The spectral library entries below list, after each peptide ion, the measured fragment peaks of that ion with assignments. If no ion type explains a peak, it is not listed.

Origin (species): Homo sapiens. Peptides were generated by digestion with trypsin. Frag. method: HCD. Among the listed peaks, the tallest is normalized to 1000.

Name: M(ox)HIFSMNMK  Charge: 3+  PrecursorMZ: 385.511
120.081 : 1000 (immonium F)
285.102 : 469 (b2)
398.186 : 458 (b3)
392.197 : 305 (y3)
221.104 : 282 (b2-CH4SO)
147.113 : 264 (y1)
278.154 : 260 (y2)
610.271 : 227 (y5)
334.188 : 215 (b3-CH4SO)
523.238 : 212 (y4)
129.103 : 205 (y1-H2O)
246.091 : 153 (internal MN)
375.170 : 140 (y3-NH3)
130.087 : 134 (y1-NH3)
218.096 : 109 (internal MN-CO)
333.123 : 93 (internal SMN)
545.255 : 80 (b4)
110.072 : 77 (immonium H)
614.277 : 66 (b5-H2O)
191.085 : 61 (internal SM-CO)
219.080 : 56 (internal SM)
632.289 : 46 (b5)
251.151 : 39 (internal HI)
223.156 : 36 (internal HI-CO)
201.070 : 32 (internal SM-H2O)
481.256 : 32 (b4-CH4SO)
370.189 : 31 (a3)
380.173 : 31 (b3-H2O)
757.335 : 28 (y6)
506.213 : 27 (y4-NH3)
568.287 : 24 (b5-CH4SO)
257.106 : 23 (a2)
517.256 : 23 (a4)
ID confidence: 0.99